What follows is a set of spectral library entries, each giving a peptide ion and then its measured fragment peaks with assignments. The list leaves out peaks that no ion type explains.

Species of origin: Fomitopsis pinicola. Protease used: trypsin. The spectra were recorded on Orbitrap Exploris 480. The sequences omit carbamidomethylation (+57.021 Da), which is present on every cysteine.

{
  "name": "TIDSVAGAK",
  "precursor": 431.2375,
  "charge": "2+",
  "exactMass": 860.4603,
  "peak_mz": [129.102, 130.086, 147.112, 187.144, 201.123, 215.138, 218.151, 275.173, 346.209, 532.318, 647.332],
  "relInt": [36, 11, 23, 100, 9, 12, 7, 10, 18, 8, 45],
  "label": ["y1-H2O+", "y1-NH3+", "y1+", "a2+", "y2-NH3+", "b2+", "y2+", "y3+", "y4+", "y6+", "y7+"]
}
Est. probability: 99%